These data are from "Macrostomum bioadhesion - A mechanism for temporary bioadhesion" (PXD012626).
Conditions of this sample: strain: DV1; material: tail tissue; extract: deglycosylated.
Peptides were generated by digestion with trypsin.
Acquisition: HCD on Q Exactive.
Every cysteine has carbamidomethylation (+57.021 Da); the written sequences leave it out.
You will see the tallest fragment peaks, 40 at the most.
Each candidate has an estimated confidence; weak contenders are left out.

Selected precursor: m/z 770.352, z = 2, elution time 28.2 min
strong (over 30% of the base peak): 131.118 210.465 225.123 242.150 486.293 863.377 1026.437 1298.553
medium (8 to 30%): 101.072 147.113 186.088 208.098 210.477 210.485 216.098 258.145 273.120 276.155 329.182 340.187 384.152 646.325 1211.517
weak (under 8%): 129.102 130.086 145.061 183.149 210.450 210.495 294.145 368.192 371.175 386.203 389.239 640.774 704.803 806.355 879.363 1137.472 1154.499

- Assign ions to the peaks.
  147.11 is y1, 276.16 is y2, 389.24 is y3, 486.29 is y4, 646.33 is y5, 806.36 is y6, 863.38 is y7, 1026.44 is y8, 1154.50 is y9, 1211.52 is y10, 1298.55 is y11, 242.15 is b2, 329.18 is b3, 386.20 is b4, 129.10 is y1-H2O, 130.09 is y1-NH3, 258.15 is y2-H2O, 1137.47 is y9-NH3, 640.77 is y11-H2O++, 704.80 is y12-H2O++, 225.12 is b2-NH3, 368.19 is b4-H2O, 145.06 is int SG, 186.09 is int GQ, 216.10 is int QS, 273.12 is int QSG, 340.19 is int PLE, 371.18 is int CPL, 101.07 is immonium Q

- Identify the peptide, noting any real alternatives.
  1. LQSGQYGCCPLEK (prob. 99%)

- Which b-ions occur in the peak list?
  b2, b3 and b4.

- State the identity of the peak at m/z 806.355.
  The peak at m/z 806.355 comes from y6, that is, the last 6 residues (CCPLEK), charge 1+.